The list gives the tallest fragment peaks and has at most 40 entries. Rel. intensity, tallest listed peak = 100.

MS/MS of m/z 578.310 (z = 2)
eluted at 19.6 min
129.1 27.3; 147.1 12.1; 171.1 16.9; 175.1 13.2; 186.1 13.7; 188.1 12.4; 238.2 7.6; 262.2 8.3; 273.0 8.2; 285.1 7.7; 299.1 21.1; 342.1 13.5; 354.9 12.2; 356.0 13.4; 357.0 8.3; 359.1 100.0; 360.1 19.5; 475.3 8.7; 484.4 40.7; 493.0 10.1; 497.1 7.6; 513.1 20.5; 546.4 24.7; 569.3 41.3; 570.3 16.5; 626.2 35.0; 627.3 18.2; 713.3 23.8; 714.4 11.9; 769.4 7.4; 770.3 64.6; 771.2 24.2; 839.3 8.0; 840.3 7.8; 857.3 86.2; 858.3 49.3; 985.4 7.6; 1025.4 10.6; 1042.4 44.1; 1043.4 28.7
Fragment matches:
y3	359.1
y9	857.3
y8	770.3
y9 iso1	858.3
y11	1042.4
y10-H2O++	484.4
y6	626.2
y11 iso1	1043.4
y8 iso1	771.2
y7	713.3
b3	299.1
b6-NH3	513.1
y3 iso1	360.1
y6 iso1	627.3
b2	171.1
y3-NH3	342.1
y1	175.1
y7 iso1	714.4
y11-NH3	1025.4
y2	262.2
y9-H2O	839.3
y10	985.4
a9	769.4
Proposed peptide: IGQSGSGPIPSR, probability 99%
Calculated monoisotopic mass: 1154.6044 Da
Cleavages seen: 9 of 11
Neutral mass: 1154.605 Da
Order taken from the database: G7-I9

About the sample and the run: The biological source of the sample is Xenopus laevis. Cleavage enzyme: trypsin. The fragmentation method was HCD, and the measurements were made on Orbitrap Fusion. Fragments were measured at unit resolution, so match them within 0.5 m/z.